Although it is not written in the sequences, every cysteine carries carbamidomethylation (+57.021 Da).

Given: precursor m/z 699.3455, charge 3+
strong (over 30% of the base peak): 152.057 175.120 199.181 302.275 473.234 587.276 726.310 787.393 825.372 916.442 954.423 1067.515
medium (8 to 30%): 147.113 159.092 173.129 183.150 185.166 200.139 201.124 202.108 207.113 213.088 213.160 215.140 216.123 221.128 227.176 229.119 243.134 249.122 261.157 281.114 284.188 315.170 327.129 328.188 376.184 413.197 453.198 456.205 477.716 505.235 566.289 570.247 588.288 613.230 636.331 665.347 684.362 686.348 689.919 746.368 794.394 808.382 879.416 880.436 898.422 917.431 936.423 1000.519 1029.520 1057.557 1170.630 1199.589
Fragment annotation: 954.423 [b8], 473.234 [y4], 916.442 [y8], 787.393 [y7], 726.310 [b6], 199.181 [internal-IL-CO], 825.372 [b7], 587.276 [y5], 1067.515 [b9], 185.166 [internal-LV-CO], 173.129 [internal-TV-CO], 201.124 [internal-TV], 261.157 [y2], 227.176 [internal-IL], 686.348 [y6], 1029.520 [y9], 147.113 [y1], 229.119 [internal-VE], 215.140 [internal-EL-CO], 243.134 [internal-EL], 898.422 [y8-H2O], 327.129 [internal-NPD], 213.088 [internal-PD], 213.160 [internal-LV], 636.331 [y11^2], 456.205 [y4-NH3], 453.198 [internal-PPEE], 936.423 [b8-H2O], 570.247 [y5-NH3], 376.184 [y3], 613.230 [b5], 665.347 [internal-PPEELV]
Top candidate: CPPEELVEILETVNPDNK
Estimated probability: 99%
Competing matches: none close
PTMs: only the fixed ones
Calculated monoisotopic mass: 2095.0143 Da
Bonds covered: 13 of 17
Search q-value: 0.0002
Species: Ectocarpus siliculosus
Measured neutral mass: 2095.015 Da

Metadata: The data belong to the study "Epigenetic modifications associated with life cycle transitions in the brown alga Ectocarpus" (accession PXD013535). The sample derives from Ectocarpus siliculosus. The sample: strain: Ec32; material: histones from isolated nuclei; extract: acid-extracted histones, SDS-PAGE gel band, protease digest. Digestion enzyme: trypsin. Acquisition: HCD on Q Exactive HF-X.